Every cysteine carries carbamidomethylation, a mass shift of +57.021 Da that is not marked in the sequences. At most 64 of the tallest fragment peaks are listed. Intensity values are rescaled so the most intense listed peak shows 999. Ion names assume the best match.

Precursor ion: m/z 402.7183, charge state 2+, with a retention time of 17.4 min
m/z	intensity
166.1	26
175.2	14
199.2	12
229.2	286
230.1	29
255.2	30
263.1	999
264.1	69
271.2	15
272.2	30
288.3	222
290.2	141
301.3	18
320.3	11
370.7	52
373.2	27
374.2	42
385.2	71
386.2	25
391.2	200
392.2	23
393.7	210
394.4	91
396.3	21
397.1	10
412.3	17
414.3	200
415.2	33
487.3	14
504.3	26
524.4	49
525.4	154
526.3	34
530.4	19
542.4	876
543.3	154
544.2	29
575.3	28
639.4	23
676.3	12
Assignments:
ion	m/z
y1 +M[Oxidation]	166.1
y2 +P	263.1
y3 +Q	391.2
y4 +L	504.3
y5 +A	575.3
b3 +KTA	301.3
b4 +L	414.3
b5 +Q	542.4
b6 +P	639.4
y3-H2O	373.2
y3-NH3	374.2
b4-H2O	396.3
b5-H2O	524.4
b5-NH3	525.4
precursor-H2O^2	393.7
y3+i	392.2
b4+i	415.2
b5-NH3+i	526.3
b5+i	543.3
First choice: KTALQPM[Oxidation]
Est. probability: 99%
PTMs: oxidation on M7; Elemental formula: C34H61N9O11S; Monoisotopic mass: 803.4211 Da; Explained intensity: 72%; Bonds covered: 5 of 6; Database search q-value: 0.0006; Protein match: Uromodulin (UMOD, P07911); Residues: 436-442; Taxon: Homo sapiens; Termini: one end was not made by the enzyme; Residues whose order the peaks leave open: K1-T2

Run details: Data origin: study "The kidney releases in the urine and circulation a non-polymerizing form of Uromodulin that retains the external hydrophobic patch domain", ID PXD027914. The sample derives from Homo sapiens. Conditions of this sample: method: Orbitrap Fusion Lumos, chymotrypsin digest, CID. Enzyme used for proteolysis: chymotrypsin. Fragmentation was done with CID. Fragment tolerance: 0.5 m/z.